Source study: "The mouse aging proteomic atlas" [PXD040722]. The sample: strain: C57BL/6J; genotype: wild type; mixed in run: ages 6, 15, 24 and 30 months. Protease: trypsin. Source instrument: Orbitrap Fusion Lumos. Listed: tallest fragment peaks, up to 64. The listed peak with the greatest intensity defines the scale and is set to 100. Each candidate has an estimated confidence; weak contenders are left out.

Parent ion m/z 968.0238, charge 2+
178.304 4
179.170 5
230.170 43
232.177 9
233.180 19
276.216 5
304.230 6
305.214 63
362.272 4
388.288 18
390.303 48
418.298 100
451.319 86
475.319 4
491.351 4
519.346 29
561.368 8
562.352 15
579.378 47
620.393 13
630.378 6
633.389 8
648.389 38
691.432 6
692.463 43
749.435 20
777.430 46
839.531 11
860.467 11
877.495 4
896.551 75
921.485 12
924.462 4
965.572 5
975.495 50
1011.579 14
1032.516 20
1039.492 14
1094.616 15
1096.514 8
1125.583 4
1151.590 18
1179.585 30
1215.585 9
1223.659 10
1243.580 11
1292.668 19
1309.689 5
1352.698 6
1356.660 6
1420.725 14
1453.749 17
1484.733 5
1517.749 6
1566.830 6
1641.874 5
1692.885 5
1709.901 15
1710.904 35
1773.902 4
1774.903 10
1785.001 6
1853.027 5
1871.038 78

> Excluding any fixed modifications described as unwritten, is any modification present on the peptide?
Yes. Present: a TMTpro tag on the N-terminus, oxidation on M5 and a TMTpro tag on K11.

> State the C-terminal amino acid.
K, that is, lysine.

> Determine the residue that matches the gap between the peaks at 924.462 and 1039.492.
Measured gap 115.030 versus residue mass 115.027: a match to aspartate (D).

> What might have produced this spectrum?
[TMTpro]-ITEEM[Oxidation]DGFLQK[TMTpro]
Posterior probability: 99%

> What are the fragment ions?
y1+ at 451.319, y2+ at 579.378, y3+ at 692.463, y4+ at 839.531, y5+ at 896.551, y6+ at 1011.579, y10+ at 1517.749, b1+ at 418.298, b2+ at 519.346, b3+ at 648.389, b4+ at 777.430, b5+ at 924.462, b6+ at 1039.492, b7+ at 1096.514, b8+ at 1243.580, b9+ at 1356.660, b10+ at 1484.733, y2-H2O+ at 561.368, y2-NH3+ at 562.352, y7-CH4SO+ at 1094.616, y8-CH4SO+ at 1223.659, y9-CH4SO+ at 1352.698, y10-CH4SO+ at 1453.749, b3-H2O+ at 630.378, b5-CH4SO+ at 860.467, b6-CH4SO+ at 975.495, b7-CH4SO+ at 1032.516, b8-CH4SO+ at 1179.585, b9-CH4SO+ at 1292.668, b10-CH4SO+ at 1420.725, a1+ at 390.303, a2+ at 491.351, a3+ at 620.393, a4+ at 749.435, a8+ at 1215.585, intact tag at 305.214

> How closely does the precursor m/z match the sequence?
The m/z calculates to 968.0231, so the error is +0.7 ppm.